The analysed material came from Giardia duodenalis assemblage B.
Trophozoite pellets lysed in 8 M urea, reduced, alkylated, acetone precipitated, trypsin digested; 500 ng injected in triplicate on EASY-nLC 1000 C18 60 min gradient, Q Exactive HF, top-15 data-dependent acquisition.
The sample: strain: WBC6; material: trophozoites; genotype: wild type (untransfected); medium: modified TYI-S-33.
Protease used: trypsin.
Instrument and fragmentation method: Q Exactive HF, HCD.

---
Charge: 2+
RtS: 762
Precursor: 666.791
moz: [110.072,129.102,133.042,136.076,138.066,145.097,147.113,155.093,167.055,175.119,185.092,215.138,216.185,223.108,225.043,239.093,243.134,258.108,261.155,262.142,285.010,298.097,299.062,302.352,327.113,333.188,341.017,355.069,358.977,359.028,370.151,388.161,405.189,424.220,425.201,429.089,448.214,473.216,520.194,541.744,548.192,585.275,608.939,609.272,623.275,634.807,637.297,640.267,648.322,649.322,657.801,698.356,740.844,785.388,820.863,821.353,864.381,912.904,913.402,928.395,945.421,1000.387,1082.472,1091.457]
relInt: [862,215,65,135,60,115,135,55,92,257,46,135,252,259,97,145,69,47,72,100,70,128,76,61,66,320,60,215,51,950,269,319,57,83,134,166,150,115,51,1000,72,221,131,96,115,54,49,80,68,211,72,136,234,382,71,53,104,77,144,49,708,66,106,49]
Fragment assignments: y_1+ 175.119, y_3+ 333.188, y_4+ 448.214, y_5+ 585.275, y_6+ 698.356, y_7+ 785.388, y_8+ 945.421, y_8++ 473.216, y_9+ 1082.472, y_9++ 541.744, y_10++ 623.275, b_3+ 388.161, b_4+ 548.192, b_8+ 1000.387, y_8-NH3+ 928.395, b_3-H2O+ 370.151, a_2+ 223.108, a_4+ 520.194, HC[Carbamidomethyl] internal 298.097, immonium H 110.072, immonium C(cam) 133.042, immonium Y 136.076
Proposed peptide: SYHC[Carbamidomethyl]SLHDASR
Match confidence: 0.99
Close rivals: none
Modifications: carbamidomethylation on C4 | Monoisotopic mass: 1331.5677 Da | Bonds covered: 9 of 10 | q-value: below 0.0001 | Residues the ladder does not order: A9-S10